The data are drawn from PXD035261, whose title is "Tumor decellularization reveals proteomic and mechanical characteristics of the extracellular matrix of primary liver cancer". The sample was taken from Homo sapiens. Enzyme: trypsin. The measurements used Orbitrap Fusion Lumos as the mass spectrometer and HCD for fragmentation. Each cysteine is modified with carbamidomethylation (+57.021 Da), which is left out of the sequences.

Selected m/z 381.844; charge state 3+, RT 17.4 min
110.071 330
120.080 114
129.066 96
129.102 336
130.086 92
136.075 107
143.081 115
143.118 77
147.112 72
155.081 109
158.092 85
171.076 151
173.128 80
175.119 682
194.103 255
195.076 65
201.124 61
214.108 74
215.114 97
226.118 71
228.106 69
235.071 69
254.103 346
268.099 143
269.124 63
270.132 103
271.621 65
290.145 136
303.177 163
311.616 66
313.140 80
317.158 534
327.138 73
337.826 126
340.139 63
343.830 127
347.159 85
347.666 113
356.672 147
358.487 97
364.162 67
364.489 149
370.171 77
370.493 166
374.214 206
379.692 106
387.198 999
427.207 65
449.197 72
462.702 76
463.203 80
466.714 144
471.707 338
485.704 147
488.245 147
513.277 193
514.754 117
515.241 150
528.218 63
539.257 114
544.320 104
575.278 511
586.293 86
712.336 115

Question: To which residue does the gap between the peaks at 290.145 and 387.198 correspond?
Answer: The residue mass of proline (P) is 97.053, which matches the gap of 97.053.

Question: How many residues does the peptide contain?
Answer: 10 residues.

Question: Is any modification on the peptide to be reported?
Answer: No, none to report.

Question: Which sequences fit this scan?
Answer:
* NPGYHSTPDR (firm)

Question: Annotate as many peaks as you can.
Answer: imm(H) at 110.071 | imm(Y) at 136.075 | PG internal at 155.081 | y1-NH3 at 158.092 | y1 at 175.119 | y3++ at 194.103 | b2-NH3 at 195.076 | b3 at 269.124 | y2 at 290.145 | y9+++ at 343.830 | y6-H2O++ at 347.666 | y6++ at 356.672 | y3-NH3 at 370.171 | y3 at 387.198 | y8++ at 466.714 | y4 at 488.245 | y9++ at 515.241 | y5 at 575.278 | y6 at 712.336